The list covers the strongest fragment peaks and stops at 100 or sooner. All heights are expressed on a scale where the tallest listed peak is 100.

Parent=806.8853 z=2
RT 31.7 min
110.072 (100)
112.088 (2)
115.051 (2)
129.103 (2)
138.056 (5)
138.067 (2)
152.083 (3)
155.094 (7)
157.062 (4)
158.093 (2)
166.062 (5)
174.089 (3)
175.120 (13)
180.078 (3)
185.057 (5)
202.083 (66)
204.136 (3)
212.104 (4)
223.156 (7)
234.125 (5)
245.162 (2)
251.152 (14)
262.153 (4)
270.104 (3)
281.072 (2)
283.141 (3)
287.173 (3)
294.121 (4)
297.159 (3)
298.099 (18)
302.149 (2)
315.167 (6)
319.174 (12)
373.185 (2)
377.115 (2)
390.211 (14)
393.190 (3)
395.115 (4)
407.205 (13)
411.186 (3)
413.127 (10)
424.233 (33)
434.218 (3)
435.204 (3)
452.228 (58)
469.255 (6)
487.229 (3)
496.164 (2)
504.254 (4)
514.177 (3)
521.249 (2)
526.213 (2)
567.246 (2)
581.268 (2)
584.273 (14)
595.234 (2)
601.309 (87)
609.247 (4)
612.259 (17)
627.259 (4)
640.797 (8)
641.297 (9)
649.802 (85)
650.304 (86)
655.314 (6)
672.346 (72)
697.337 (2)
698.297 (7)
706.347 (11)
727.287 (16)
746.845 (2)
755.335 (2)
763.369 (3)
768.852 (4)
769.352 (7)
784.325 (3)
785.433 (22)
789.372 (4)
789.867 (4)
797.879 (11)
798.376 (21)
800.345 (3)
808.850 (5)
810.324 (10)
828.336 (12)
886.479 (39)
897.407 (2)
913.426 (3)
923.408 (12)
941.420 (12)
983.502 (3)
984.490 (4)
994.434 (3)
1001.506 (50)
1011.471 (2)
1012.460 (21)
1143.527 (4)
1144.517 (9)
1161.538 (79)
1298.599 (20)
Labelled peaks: y1 +R 175.12, y2 +S 262.15, y3 +G 319.17, y4 +A 390.21, y5 +N 504.25, y6 +P 601.31, y7 +A 672.35, y8 +I 785.43, y9 +T 886.48, y10 +N(+0.98) 1001.51, y11 +C(+57.02) 1161.54, y11++ 581.27, y12 +H 1298.60, y12++ 649.80, y13++ +I 706.35, y14++ +N 763.37, b2 +SN 202.08, b3 +I 315.17, b4 +H 452.23, b5 +C(+57.02) 612.26, b6 +N(+0.98) 727.29, b7 +T 828.34, b8 +I 941.42, b9 +A 1012.46, y1-NH3 158.09, y3-NH3 302.15, y4-NH3 373.19, y5-NH3 487.23, y7-NH3 655.31, y10-H2O 983.50, y11-H2O 1143.53, y11-NH3 1144.52, y12-H2O++ 640.80, y13-H2O++ 697.34, b2-NH3 185.06, b3-H2O 297.16, b4-H2O 434.22, b4-NH3 435.20, b5-NH3 595.23, b7-H2O 810.32, b8-H2O 923.41, a2 174.09, a3 287.17, a4 424.23, a7 800.35, a8 913.43, parent-H2O++ 797.88, parent-NH3++ 798.38, internal PN 212.10, internal IH-CO 223.16, internal IH 251.15, internal HC(+57.02)-CO 270.10, internal APN 283.14, internal HC(+57.02) 298.10, internal C(+57.02)N(+0.98)T 377.12, internal IHC(+57.02) 411.19, internal HC(+57.02)N(+0.98) 413.13, internal HC(+57.02)N(+0.98)T 514.18, internal IHC(+57.02)N(+0.98) 526.21, immonium H 110.07, immonium R-NH3 112.09, y12-H2O++ 13C 641.30, y12++ 13C 650.30
Proposed sequence: SNIHC(+57.02)N(+0.98)TIAPNAGSR (0.99)
Mods: carbamidomethylation on C5 and deamidation on N6
Theoretical neutral mass: 1611.7424 Da
Error: +8.5 ppm
Matched intensity: 88%
Precursor neutral mass: 1611.756 Da

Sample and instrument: Sample origin: Homo sapiens. Conditions of this sample: method: Q Exactive, LC-MS/MS. Protease: trypsin. Fragmentation technique: HCD.